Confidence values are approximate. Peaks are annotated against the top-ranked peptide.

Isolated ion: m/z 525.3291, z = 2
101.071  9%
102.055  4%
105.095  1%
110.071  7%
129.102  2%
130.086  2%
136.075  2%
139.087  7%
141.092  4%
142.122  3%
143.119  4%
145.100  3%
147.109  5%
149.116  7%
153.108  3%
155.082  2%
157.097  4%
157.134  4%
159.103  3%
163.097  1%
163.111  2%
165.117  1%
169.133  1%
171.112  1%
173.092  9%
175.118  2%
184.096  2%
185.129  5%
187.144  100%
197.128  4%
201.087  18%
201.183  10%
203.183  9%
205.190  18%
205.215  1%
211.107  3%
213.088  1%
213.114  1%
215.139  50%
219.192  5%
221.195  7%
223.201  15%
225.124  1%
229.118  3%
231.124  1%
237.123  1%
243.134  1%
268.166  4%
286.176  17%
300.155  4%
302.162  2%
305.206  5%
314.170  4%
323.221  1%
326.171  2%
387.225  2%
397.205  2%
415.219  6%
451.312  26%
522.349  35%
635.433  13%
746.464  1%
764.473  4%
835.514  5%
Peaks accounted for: 451.312: y1+ +K[iTRAQ8plex]; 522.349: y2+ +A; 635.433: y3+ +I; 764.473: y4+ +E; 835.514: y5+ +A; 215.139: b2+ +TL; 286.176: b3+ +A; 415.219: b4+ +E; 746.464: y4-H2O+; 197.128: b2-H2O+; 268.166: b3-H2O+; 397.205: b4-H2O+; 187.144: a2+; 157.134: internal LA-CO; 173.092: internal AE-CO; 185.129: internal LA; 201.087: internal AE; 225.124: internal EI-H2O; 243.134: internal EI; 314.170: internal LAE; 102.055: immonium E
Rank 1: TLAEIAK[iTRAQ8plex], 0.98
Calculated monoisotopic mass: 1048.6435 Da
Cleavages seen: 5 of 6

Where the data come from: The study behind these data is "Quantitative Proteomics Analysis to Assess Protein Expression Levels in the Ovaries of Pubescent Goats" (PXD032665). Species: Capra hircus. Recorded for this sample: strain: Anhui white goat; material: ovary; itraq mix: prepubertal and pubertal ovaries. Protease used: trypsin. Tandem mass spectra were obtained on Q Exactive HF.